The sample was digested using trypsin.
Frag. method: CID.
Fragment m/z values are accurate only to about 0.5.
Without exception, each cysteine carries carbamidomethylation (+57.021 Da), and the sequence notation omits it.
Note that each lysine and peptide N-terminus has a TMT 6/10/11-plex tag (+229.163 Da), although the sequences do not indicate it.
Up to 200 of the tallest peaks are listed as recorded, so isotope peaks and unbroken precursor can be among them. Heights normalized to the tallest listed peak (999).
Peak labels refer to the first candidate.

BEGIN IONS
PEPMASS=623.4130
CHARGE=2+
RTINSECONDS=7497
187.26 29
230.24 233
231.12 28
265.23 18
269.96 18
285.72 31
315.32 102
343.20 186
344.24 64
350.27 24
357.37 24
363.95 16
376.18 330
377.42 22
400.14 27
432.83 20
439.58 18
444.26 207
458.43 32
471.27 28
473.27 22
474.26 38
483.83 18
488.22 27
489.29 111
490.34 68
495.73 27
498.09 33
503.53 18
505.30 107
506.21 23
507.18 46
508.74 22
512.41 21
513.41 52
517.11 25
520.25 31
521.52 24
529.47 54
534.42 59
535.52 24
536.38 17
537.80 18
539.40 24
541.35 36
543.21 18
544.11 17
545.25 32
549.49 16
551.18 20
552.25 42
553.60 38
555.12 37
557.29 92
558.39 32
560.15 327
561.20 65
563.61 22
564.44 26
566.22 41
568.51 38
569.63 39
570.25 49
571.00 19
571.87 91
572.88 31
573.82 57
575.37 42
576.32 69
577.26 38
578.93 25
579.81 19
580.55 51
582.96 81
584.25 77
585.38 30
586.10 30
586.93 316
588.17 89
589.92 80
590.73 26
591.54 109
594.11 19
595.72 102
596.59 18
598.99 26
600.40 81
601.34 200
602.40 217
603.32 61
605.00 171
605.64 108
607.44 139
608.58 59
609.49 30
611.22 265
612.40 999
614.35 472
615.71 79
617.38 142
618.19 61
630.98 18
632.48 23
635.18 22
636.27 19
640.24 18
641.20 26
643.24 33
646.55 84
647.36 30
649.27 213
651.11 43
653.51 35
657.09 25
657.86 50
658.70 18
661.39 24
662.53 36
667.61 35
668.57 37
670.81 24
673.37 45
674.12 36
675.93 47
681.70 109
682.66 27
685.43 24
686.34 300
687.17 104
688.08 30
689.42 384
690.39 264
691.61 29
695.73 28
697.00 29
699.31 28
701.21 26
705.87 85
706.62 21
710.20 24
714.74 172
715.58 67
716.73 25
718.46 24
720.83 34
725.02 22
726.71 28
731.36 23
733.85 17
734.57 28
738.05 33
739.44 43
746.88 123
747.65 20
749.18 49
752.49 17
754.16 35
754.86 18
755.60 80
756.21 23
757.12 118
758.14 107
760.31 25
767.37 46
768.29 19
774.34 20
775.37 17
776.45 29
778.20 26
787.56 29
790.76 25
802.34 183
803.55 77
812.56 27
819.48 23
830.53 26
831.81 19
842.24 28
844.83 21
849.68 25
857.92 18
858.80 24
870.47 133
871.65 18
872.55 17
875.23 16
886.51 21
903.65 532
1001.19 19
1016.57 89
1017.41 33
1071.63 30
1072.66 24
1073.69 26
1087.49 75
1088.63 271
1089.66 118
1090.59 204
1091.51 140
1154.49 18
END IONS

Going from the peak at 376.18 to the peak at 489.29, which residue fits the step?
The gap amounts to 113.11; the matching residue is leucine or isoleucine (L/I) at residue mass 113.08.

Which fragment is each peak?
y1 +K = 376.18 | y2 +L = 489.29 | y3 +A = 560.15 | y4 +E = 689.42 | y5 +L = 802.34 | y6 +T = 903.65 | b1 +L = 343.20 | b2 +T = 444.26 | b3 +L = 557.29 | b4 +E = 686.34 | b6 +AL = 870.47 | y6-NH3 = 886.51 | b3-H2O = 539.40 | a1 = 315.32 | prec-H2O++ = 614.35 | b3 isotope = 558.39 | y3 isotope = 561.20 | b4 isotope = 687.17 | b6 isotope = 871.65

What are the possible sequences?
1. LTLEALK: 99%

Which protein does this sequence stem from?
Arpin (Arpin, Q9D0A3, Mus musculus), residues 111 to 117.

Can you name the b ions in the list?
b1, b2, b3, b4 and b6.